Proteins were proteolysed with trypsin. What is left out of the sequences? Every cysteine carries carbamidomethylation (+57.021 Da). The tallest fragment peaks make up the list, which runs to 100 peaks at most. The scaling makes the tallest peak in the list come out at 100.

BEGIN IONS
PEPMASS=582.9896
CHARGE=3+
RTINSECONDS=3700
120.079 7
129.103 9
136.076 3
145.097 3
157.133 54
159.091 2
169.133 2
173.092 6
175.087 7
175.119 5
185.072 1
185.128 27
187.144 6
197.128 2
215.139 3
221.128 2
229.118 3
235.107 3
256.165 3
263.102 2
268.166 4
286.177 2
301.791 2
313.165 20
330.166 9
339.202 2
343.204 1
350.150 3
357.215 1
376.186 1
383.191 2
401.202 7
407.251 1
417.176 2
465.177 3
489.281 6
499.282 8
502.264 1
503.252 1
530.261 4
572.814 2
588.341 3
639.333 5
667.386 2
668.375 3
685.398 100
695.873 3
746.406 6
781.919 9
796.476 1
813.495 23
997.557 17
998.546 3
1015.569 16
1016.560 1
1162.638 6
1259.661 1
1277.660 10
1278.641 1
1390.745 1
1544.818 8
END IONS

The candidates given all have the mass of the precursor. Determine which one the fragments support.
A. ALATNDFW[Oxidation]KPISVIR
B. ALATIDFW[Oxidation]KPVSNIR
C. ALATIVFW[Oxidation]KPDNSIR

B, which is ALATIDFW[Oxidation]KPVSNIR. Matched b and y ions stand at 8 for A, 18 for B and 11 for C.

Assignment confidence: 90%
Peak identities:
  120.079 immonium F
  145.097 internal AT-28
  157.133 a(2)
  159.091 immonium W
  169.133 internal PV-28
  173.092 internal AT
  175.119 y(1)
  185.128 b(2)
  187.144 internal TI-28
  197.128 internal PV
  215.139 internal TI
  229.118 internal ID
  235.107 internal DF-28
  256.165 b(3)
  263.102 internal DF
  268.166 internal LAT-18
  286.177 internal LAT
  330.166 internal TID
  339.202 b(4)-18
  343.204 y(6)^2
  350.150 internal FW[Oxidation]
  357.215 b(4)
  376.186 internal IDF
  401.202 internal ATID
  407.251 y(7)^2
  465.177 internal DFW[Oxidation]
  489.281 y(4)
  499.282 y(8)-18^2
  572.814 y(9)-18^2
  588.341 y(5)
  639.333 y(10)^2
  667.386 y(6)-18
  668.375 y(6)-17
  685.398 y(6)
  695.873 y(11)^2
  746.406 y(12)^2
  781.919 y(13)^2
  796.476 y(7)-17
  813.495 y(7)
  997.557 y(8)-18
  998.546 y(8)-17
  1015.569 y(8)
  1162.638 y(9)
  1259.661 y(10)-18
  1277.660 y(10)
  1390.745 y(11)
  1544.818 y(13)-18